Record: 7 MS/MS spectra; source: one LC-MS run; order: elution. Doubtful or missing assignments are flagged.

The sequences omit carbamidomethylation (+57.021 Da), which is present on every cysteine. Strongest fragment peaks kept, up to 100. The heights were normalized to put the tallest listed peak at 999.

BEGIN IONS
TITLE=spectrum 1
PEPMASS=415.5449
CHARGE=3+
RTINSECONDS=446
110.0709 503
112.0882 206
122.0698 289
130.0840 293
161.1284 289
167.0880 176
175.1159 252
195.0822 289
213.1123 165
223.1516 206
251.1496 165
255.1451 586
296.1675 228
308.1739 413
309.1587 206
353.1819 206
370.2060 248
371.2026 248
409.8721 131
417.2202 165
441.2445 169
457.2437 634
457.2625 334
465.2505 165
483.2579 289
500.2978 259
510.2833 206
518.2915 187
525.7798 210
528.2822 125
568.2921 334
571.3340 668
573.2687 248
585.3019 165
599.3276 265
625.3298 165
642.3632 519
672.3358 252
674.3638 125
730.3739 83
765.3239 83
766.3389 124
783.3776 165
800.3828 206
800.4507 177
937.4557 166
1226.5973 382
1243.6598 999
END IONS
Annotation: 110.0709 = Imm-H | 112.0882 = Imm-R-NH3 | 167.0880 = a2+ | 175.1159 = y1+ | 195.0822 = b2+ | 255.1451 = y2-NH3+ | 308.1739 = b3+ | 409.8721 = p-NH3+++ | 457.2437 = y4+ | 525.7798 = y9++ | 568.2921 = y5-NH3+ | 573.2687 = b5+ | 585.3019 = y5+ | 672.3358 = y6+ | 783.3776 = y7-NH3+ | 800.3828 = y7+ | 937.4557 = y8+
Proposed sequence: GHLHQSQGQPR [0.95]
Elemental formula: C51H81N21O16; Calculated mass: 1243.6170 Da; Mass error: -3.3 ppm; Bonds covered: 7 of 10

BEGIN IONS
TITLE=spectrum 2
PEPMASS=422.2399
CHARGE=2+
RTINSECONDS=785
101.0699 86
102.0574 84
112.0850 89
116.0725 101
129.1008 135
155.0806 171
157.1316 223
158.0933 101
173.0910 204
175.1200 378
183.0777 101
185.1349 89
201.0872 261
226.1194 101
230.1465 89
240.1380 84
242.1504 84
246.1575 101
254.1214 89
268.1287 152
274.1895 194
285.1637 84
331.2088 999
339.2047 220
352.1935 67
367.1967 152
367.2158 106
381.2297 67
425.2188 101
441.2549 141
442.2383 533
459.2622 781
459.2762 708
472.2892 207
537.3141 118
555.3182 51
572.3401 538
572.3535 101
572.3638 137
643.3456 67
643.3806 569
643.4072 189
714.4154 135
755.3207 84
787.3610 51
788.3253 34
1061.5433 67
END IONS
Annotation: 101.0699 = Imm-Q | 102.0574 = a1+ | 112.0850 = Imm-R-NH3 | 158.0933 = y1-NH3+ | 173.0910 = a2+ | 175.1200 = y1+ | 183.0777 = b2-H2O+ | 201.0872 = b2+ | 230.1465 = y4++ | 242.1504 = internal LQ | 254.1214 = b3-H2O+ | 274.1895 = y2+ | 331.2088 = y3+ | 367.1967 = b4-H2O+ | 441.2549 = y4-H2O+ | 442.2383 = y4-NH3+ | 459.2622 = y4+ | 555.3182 = y5-NH3+ | 572.3535 = y5+ | 643.3806 = y6+ | 714.4154 = y7+
Proposed sequence: EAALQGVR [0.90]
Elemental formula: C35H62N12O12; Calculated mass: 842.4610 Da; Mass error: +5.0 ppm; Bonds covered: 7 of 7

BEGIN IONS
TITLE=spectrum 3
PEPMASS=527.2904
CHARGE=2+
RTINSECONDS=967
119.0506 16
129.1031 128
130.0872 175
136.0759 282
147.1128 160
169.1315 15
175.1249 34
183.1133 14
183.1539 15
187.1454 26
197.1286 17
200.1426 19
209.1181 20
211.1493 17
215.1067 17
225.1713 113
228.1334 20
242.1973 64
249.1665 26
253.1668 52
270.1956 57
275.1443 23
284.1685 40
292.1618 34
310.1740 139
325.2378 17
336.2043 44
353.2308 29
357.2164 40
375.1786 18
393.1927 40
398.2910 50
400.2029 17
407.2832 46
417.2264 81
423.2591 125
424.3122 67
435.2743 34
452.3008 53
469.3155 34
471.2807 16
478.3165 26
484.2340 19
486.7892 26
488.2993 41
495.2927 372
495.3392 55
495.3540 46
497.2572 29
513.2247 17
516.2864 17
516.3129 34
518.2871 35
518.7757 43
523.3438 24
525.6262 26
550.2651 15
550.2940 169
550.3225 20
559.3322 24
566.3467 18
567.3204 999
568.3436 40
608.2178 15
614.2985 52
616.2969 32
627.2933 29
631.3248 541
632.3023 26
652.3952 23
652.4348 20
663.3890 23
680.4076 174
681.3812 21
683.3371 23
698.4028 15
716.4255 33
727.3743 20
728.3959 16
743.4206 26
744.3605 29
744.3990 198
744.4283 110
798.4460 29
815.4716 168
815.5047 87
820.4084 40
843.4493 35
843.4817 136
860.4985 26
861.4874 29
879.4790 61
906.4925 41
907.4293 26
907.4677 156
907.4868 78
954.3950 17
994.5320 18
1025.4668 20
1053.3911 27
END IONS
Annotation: 129.1031 = y1-H2O+ | 130.0872 = y1-NH3+ | 136.0759 = Imm-Y | 147.1128 = y1+ | 242.1973 = a2+ | 253.1668 = b2-NH3+ | 270.1956 = b2+ | 292.1618 = y2-H2O+ | 310.1740 = y2+ | 353.2308 = b3-CH4SO+ | 400.2029 = b3-NH3+ | 417.2264 = b3+ | 423.2591 = y3+ | 452.3008 = b4-CH4SO+ | 488.2993 = a4+ | 495.2927 = p-CH4SO++ | 516.2864 = b4+ | 518.2871 = p-H2O++ | 518.7757 = p-NH3++ | 567.3204 = b5-CH4SO+ | 614.2985 = b5-NH3+ | 631.3248 = b5+ | 680.4076 = b6-CH4SO+ | 727.3743 = b6-NH3+ | 744.3990 = b6+ | 843.4817 = b7-CH4SO+ | 879.4790 = y7-H2O+ | 907.4677 = b7+
Proposed sequence: RLM[Oxidation]VDLYK [0.90]
Elemental formula: C47H80N12O13S; Calculated mass: 1052.5689 Da; Mass error: -2.5 ppm; Bonds covered: 6 of 7

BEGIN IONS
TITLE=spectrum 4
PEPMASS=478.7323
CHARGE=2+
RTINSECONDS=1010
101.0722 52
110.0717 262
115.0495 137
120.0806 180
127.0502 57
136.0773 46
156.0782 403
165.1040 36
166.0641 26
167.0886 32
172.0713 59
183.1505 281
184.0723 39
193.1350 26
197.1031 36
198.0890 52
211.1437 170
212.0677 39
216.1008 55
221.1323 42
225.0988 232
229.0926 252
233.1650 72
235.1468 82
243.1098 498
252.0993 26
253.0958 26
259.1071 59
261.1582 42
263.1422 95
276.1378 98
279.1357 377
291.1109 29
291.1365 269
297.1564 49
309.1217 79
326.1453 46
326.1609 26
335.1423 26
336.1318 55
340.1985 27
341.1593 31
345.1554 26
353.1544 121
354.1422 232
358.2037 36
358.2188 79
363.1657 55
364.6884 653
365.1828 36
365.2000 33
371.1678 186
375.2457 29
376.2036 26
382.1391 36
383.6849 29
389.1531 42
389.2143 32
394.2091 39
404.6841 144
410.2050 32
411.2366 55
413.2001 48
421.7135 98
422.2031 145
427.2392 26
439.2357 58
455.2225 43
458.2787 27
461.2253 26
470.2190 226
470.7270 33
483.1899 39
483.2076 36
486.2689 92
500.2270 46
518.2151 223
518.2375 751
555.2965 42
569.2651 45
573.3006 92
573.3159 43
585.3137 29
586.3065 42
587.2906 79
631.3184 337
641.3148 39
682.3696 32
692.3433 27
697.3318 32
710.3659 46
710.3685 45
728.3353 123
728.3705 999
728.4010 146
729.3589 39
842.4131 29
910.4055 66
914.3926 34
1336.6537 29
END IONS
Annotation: none
Proposed sequence: no reliable match

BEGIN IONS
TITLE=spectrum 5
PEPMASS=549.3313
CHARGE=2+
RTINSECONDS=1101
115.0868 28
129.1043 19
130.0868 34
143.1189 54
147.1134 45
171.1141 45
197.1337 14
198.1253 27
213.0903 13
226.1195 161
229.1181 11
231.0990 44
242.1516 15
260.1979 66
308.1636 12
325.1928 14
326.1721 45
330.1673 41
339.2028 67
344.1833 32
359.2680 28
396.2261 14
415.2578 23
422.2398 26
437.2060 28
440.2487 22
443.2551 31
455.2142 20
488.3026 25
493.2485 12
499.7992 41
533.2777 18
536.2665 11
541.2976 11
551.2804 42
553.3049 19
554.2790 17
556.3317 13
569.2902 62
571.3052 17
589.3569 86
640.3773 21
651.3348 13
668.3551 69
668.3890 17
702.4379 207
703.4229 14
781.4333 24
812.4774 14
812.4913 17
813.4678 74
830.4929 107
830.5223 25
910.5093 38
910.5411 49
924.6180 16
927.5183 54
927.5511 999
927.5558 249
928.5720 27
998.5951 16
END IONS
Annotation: none
Proposed sequence: unidentified

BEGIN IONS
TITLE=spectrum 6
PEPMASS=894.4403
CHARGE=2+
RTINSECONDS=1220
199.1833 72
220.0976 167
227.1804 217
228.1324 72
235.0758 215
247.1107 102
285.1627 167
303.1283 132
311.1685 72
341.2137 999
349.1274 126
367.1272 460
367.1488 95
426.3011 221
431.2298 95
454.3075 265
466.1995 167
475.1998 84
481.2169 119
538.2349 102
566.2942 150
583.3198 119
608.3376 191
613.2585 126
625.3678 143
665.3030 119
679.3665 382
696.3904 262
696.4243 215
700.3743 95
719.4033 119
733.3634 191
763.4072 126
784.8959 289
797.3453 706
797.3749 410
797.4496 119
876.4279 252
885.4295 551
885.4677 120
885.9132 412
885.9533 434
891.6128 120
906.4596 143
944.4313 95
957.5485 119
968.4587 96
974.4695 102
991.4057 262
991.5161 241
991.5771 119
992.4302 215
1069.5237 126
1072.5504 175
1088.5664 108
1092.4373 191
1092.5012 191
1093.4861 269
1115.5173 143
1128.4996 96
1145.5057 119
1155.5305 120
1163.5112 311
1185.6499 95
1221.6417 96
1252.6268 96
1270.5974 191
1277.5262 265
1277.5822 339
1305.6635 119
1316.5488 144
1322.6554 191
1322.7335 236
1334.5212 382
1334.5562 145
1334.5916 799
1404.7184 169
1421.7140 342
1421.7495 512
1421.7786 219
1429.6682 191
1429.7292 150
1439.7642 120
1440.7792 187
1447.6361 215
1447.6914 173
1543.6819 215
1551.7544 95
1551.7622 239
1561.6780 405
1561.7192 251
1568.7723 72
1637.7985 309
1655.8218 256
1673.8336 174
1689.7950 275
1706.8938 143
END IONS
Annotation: none
Proposed sequence: not identified

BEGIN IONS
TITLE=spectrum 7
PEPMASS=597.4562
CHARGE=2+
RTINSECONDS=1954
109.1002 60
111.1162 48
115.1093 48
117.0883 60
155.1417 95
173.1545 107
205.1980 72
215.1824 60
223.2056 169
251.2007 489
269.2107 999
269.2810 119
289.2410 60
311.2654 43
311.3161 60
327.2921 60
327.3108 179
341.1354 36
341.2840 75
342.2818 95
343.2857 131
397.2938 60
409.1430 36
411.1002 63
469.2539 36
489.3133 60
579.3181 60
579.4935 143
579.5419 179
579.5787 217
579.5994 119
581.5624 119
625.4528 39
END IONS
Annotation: none
Proposed sequence: not identified

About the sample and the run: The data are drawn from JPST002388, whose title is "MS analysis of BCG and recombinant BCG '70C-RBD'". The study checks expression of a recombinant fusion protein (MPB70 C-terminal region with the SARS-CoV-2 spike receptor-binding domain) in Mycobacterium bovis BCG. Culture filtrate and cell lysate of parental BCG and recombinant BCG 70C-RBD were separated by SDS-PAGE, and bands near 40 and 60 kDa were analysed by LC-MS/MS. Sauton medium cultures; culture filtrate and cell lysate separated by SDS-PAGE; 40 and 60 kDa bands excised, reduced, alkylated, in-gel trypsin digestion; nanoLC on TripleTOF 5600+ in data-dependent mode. Experimental condition: organism: Mycobacterium bovis BCG; medium: Sauton medium; extract: SDS-PAGE gel band, in-gel trypsin digest. Digestion was done with trypsin. Mass spectrometer: TripleTOF 5600.